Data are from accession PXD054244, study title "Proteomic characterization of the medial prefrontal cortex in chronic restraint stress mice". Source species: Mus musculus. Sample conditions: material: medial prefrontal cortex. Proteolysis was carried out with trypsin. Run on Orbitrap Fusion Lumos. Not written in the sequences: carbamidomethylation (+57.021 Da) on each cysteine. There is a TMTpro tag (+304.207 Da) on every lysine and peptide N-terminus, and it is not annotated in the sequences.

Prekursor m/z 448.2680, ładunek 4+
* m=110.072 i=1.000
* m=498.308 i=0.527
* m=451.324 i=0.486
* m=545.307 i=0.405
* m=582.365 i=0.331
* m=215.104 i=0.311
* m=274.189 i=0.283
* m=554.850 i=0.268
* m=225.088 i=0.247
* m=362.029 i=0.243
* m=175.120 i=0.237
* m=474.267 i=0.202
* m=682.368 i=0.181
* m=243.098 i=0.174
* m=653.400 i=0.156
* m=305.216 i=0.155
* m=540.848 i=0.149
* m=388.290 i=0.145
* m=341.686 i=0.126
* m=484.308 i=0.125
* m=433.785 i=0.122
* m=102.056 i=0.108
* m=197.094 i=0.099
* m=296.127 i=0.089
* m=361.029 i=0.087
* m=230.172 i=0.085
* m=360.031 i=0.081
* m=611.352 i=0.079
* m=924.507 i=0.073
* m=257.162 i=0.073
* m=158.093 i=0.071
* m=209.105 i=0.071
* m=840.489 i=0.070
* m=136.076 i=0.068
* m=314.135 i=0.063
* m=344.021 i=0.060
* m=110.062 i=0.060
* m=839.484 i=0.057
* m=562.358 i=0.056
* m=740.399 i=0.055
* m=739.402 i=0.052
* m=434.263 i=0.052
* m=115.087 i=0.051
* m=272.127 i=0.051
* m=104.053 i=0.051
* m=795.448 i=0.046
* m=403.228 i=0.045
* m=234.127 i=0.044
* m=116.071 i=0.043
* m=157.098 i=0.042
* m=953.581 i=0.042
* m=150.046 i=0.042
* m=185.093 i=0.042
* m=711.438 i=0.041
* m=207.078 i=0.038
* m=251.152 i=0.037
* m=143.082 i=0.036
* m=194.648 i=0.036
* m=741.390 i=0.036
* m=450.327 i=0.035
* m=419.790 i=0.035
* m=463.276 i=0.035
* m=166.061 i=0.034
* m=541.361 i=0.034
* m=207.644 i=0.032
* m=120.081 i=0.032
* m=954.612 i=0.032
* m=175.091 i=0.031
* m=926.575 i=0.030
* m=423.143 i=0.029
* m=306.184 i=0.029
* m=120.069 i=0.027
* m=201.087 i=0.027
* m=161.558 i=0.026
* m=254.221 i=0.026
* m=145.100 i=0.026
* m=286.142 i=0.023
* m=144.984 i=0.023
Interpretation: EKELHAAEVR (prob. 99%)
Modified residues: only the fixed ones | Theoretical neutral mass: 1789.0343 Da | Precursor error: +4.8 ppm | Intensity explained: 50% | Bond coverage: 9 of 9 | Precursor neutral mass: 1789.043 Da | Order taken from the database: none
Peaks accounted for: imm. H = 110.072 | b3++ = 498.308 | y5 = 545.307 | y2 = 274.189 | b4++ = 554.850 | y1 = 175.120 | y4 = 474.267 | y6 = 682.368 | tag ion = 305.216 | y6++ = 341.686 | b2++ = 433.785 | imm. E = 102.056 | y8 = 924.507 | y2-NH3 = 257.162 | y1-NH3 = 158.093 | HA internal = 209.105 | KE internal = 562.358 | b1 = 434.263 | AA-CO internal = 115.087 | AAE internal = 272.127 | y7 = 795.448 | y3 = 403.228 | LH internal = 251.152 | AA internal = 143.082 | b7+++ = 463.276 | AE internal = 201.087